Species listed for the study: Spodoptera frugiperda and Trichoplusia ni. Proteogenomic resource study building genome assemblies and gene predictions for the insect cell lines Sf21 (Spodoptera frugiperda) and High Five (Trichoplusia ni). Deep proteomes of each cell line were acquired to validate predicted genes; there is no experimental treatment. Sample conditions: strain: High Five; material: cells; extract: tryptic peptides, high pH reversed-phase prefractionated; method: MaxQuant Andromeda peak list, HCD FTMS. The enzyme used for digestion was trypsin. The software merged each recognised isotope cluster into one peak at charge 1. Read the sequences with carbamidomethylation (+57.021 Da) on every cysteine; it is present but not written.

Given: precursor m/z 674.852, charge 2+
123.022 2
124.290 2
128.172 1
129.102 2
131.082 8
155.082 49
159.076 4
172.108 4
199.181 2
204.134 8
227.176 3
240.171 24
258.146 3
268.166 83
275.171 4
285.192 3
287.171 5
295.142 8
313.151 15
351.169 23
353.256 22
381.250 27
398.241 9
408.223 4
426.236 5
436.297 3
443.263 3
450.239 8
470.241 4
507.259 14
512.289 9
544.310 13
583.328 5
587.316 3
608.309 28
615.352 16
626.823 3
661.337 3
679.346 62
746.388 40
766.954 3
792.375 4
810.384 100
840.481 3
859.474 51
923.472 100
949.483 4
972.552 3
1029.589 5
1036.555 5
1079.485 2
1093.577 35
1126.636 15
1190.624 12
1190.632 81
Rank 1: SAPGIIMATGVM[Oxidation]GK
Certainty: very strong, 99%
Modified residues: oxidation on M12
Chemical formula: C57H101N15O18S2
Theoretical neutral mass: 1347.6890 Da
Matched intensity: 80%
Bond coverage: 11 of 13
Neutral mass: 1347.689 Da
Annotation: 204.134 -> y(2); 351.169 -> y(3); 450.239 -> y(4); 507.259 -> y(5); 608.309 -> y(6); 679.346 -> y(7); 810.384 -> y(8); 923.472 -> y(9); 1036.555 -> y(10); 1093.577 -> y(11); 1190.624 -> y(12); 159.076 -> b(2); 313.151 -> b(4); 426.236 -> b(5); 129.102 -> y(1)-H2O; 287.171 -> y(3)-CH4SO; 443.263 -> y(5)-CH4SO; 544.310 -> y(6)-CH4SO; 661.337 -> y(7)-H2O; 746.388 -> y(8)-CH4SO; 792.375 -> y(8)-H2O; 859.474 -> y(9)-CH4SO; 972.552 -> y(10)-CH4SO; 1126.636 -> y(12)-CH4SO; 295.142 -> b(4)-H2O; 408.223 -> b(5)-H2O; 131.082 -> a(2); 398.241 -> a(5); 155.082 -> internal-PG; 199.181 -> internal-II-CO; 227.176 -> internal-II; 258.146 -> internal-TGV; 268.166 -> internal-PGI; 381.250 -> internal-PGII; 512.289 -> internal-PGIIM; 583.328 -> internal-PGIIMA